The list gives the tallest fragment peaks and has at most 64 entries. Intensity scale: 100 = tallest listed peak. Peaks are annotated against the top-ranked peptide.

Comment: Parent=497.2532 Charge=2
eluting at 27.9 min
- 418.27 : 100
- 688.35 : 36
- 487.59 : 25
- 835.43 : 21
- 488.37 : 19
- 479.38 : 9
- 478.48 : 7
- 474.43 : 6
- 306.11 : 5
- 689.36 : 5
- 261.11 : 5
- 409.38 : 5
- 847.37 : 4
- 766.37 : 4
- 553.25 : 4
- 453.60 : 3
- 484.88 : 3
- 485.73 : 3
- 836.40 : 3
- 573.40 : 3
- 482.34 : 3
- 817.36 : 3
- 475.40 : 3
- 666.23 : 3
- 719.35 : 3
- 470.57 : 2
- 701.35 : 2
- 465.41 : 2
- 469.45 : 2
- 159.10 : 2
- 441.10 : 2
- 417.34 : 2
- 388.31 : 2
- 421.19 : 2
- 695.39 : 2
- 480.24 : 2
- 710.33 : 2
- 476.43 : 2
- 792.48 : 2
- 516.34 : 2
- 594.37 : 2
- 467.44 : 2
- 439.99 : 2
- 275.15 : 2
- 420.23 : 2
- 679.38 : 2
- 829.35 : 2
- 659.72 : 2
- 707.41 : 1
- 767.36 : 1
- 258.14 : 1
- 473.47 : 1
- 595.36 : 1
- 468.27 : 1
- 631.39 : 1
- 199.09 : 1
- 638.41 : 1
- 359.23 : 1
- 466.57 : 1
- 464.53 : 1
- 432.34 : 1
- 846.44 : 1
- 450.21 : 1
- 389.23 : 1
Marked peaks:
* 573.40 = y_5
* 688.35 = y_6
* 835.43 = y_7
* 418.27 = y_7++
* 159.10 = b_2
* 306.11 = b_3
* 719.35 = b_7
* 847.37 = b_8
* 701.35 = b_7-H2O
* 689.36 = y_6 iso1
* 836.40 = y_7 iso1
Matches:
- SAFN[Deamidated]GQIQK, 99%
Formula: C43H68N12O15
Theoretical neutral mass: 992.4927 Da
Error: -0.9 ppm
Bonds covered: 5 of 8
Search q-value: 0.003

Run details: Cleavage enzyme: trypsin. Instrument used: LTQ Orbitrap Velos. Fragmentation used: CID. Fragment tolerance: 0.5 m/z.